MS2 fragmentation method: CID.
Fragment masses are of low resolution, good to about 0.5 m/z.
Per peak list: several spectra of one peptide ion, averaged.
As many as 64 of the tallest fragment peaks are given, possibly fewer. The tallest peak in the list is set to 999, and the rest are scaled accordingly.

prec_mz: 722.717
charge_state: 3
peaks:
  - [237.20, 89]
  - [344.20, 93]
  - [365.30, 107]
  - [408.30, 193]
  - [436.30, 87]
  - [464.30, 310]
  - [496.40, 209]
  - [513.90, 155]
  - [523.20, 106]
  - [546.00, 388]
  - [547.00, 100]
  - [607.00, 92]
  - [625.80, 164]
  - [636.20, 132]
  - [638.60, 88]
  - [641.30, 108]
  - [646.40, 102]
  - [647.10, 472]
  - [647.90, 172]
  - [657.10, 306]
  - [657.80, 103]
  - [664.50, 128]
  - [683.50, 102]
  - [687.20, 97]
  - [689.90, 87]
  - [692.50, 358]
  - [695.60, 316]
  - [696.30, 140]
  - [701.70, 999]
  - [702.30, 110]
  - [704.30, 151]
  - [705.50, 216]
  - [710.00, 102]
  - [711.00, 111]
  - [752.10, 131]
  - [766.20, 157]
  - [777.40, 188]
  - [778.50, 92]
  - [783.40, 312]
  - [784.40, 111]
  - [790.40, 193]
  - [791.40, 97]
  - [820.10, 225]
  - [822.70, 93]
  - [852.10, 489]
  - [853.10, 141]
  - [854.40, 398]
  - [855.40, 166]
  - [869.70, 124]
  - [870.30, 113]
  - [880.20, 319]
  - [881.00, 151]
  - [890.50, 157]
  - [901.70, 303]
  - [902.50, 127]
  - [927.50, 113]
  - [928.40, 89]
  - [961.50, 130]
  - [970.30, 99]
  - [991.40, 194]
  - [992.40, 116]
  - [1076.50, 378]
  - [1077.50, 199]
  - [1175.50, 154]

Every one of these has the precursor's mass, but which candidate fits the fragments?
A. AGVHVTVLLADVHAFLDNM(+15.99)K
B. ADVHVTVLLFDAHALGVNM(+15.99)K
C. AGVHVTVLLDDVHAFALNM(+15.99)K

AGVHVTVLLADVHAFLDNM(+15.99)K, labeled A. How many b and y ions match? 27 for A, 5 for B and 13 for C.

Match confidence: secure, 99%
Matched peaks: 365.30 b4+ | 408.30 y3+ | 464.30 b5+ | 496.40 y8++ | 523.20 y4+ | 546.00 y9++ | 636.20 y5+ | 646.40 b7-H2O+ | 647.10 y17+++ | 657.10 b13++ | 664.50 b7+ | 683.50 b14-H2O++ | 692.50 b14++ | 695.60 y12++ | 752.10 y13++ | 777.40 b8+ | 778.50 b8+ iso1 | 783.40 y6+ | 784.40 y6+ iso1 | 822.70 b16++ | 852.10 y15++ | 854.40 y7+ | 855.40 y7+ iso1 | 880.20 b17++ | 890.50 b9+ | 901.70 y16++ | 961.50 b10+ | 970.30 y17++ | 991.40 y8+ | 992.40 y8+ iso1 | 1076.50 b11+ | 1077.50 b11+ iso1 | 1175.50 b12+